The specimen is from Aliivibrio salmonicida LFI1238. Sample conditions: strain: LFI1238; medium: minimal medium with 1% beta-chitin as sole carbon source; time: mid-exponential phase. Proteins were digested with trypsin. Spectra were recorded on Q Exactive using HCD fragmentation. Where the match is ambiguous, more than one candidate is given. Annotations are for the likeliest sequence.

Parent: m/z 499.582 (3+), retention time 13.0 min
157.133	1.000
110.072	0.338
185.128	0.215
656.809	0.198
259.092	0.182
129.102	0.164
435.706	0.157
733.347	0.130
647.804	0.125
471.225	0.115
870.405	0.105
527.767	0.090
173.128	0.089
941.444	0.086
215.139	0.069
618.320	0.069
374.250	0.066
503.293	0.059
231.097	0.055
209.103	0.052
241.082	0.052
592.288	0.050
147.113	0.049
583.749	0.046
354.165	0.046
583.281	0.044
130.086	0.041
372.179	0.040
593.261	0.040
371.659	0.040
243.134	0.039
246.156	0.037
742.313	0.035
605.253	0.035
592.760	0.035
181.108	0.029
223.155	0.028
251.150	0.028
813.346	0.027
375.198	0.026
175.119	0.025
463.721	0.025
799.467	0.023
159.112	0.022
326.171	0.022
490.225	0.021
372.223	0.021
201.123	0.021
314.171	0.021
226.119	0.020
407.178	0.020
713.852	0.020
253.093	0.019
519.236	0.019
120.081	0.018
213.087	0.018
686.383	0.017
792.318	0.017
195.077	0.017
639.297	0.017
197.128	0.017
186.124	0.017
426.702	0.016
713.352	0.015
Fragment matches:
y1	147.113
y3	374.250
y4	503.293
y5	618.320
y6	733.347
y7	870.405
y7^2+	435.706
y8	941.444
y8^2+	471.225
y9^2+	527.767
y10^2+	592.288
y11^2+	656.809
y12^2+	713.352
b2	185.128
b3	314.171
y1-H2O	129.102
y1-NH3	130.086
y7-H2O^2+	426.702
y10-H2O^2+	583.281
y11-H2O^2+	647.804
a2	157.133
AH-CO internal	181.108
AH internal	209.103
IE-CO internal	215.139
EE-CO internal	231.097
EE-H2O internal	241.082
IE internal	243.134
HD internal	253.093
EE internal	259.092
IEE-H2O internal	354.165
IEE internal	372.179
immonium H	110.072
y12^2+ 13C	713.852
Putative IDs:
  AIEEIAHDDEARK (0.99)
PTMs: none
Calculated monoisotopic mass: 1495.7267 Da
Matched intensity: 82%
Bond coverage: 11 of 12
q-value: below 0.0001
Source protein: Cbb3-type cytochrome c oxidase subunit (VSAL_I1566, B6ELT3)
Residues: 146-158
Species: Aliivibrio salmonicida
Measured neutral mass: 1495.724 Da
Order not fixed by the main ion series: A11-R12